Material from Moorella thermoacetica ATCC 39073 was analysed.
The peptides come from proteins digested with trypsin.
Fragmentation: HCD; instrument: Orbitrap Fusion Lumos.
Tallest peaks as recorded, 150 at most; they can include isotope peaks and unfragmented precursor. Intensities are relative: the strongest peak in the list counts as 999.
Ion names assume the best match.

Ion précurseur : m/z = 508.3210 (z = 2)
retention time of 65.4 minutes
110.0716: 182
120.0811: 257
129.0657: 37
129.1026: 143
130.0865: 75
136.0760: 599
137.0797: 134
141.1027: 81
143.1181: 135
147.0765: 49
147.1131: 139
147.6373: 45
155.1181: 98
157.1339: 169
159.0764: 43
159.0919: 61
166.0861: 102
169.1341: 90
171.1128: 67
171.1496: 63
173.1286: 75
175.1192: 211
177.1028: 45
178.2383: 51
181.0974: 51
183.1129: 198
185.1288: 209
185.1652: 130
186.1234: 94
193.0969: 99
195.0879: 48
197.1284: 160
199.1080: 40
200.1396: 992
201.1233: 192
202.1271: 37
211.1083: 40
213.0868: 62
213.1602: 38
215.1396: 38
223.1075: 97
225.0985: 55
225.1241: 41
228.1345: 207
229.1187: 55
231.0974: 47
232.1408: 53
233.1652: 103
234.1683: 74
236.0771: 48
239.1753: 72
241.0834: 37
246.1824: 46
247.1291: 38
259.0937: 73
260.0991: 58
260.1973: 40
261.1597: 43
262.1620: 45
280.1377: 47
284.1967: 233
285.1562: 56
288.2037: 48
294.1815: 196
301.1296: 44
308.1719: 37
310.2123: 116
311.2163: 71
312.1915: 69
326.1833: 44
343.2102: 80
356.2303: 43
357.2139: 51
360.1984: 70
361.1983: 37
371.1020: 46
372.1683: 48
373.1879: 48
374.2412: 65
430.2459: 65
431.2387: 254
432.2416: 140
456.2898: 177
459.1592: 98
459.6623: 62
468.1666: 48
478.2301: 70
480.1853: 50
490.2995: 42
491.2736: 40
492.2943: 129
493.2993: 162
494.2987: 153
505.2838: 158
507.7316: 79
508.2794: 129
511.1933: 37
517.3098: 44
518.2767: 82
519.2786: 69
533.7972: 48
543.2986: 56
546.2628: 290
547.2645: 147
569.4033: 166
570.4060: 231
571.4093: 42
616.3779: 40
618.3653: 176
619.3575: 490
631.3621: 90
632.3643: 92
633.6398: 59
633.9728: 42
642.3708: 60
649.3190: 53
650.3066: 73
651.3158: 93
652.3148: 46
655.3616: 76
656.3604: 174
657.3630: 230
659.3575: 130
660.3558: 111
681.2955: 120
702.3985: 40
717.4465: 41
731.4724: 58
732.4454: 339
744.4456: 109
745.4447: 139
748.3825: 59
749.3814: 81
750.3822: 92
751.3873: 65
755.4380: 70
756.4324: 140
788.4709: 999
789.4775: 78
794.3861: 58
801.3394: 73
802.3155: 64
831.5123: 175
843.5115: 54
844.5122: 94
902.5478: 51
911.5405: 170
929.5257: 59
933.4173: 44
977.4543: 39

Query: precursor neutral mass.
Multiplying (m/z − 1.00728) by 2 gives a neutral mass of 1014.627 Da.

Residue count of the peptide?
Number of residues: 9.

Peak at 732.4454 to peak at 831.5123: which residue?
The residue matching the gap of 99.0669 is valine (V), residue mass 99.0684.

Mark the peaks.
- y1 +R, 175.1192
- y3 +PA, 343.2102
- y4 +L, 456.2898
- y5 +Y, 619.3575
- y6 +I, 732.4454
- y7 +V, 831.5123
- y8 +A, 902.5478
- b2 +LA, 185.1288
- b3 +V, 284.1967
- y3-NH3, 326.1833
- a2, 157.1339
- imm Y, 136.0760
- imm Y isotope, 137.0797

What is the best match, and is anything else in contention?
#1 LAVIYLPAR | 0.99